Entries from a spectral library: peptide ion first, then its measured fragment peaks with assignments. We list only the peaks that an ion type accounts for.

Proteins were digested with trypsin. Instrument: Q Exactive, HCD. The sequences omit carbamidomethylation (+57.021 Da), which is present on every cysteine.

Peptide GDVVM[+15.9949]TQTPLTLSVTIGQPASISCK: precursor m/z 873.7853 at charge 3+
762.381  100% (y7)
947.463  49% (y9)
394.176  44% (y3)
848.381  33% (b8)
830.366  22% (b8-18)
294.182  22% (int TPL-18)
594.293  21% (y5)
1161.589  19% (y11)
1141.552  18% (b11-18)
199.108  18% (int TP)
1060.539  18% (y10)
187.144  17% (int LT-28)
307.146  17% (y2)
256.130  15% (int PAS)
1058.525  15% (b10)
507.258  14% (y4)
270.146  14% (int SVT-18)
238.117  13% (int PAS-18)
312.192  13% (int TPL)
215.139  12% (int LT)
1159.557  11% (b11)
201.123  10% (int LS)
747.334  9% (b7)
183.113  8% (int LS-18)
744.373  7% (y7-18)
1342.666  7% (b13-17)
248.070  7% (int SC)
211.144  7% (int PL)
183.149  4% (int PL-28)
288.156  4% (int SVT)
665.326  4% (y6)
299.169  4% (int IGQ)
1341.688  4% (b13-18)
820.384  4% (a8)
1040.489  3% (b10-18)
1347.675  3% (y13)
890.438  3% (y8)
187.108  3% (int SV)
Reliability: secure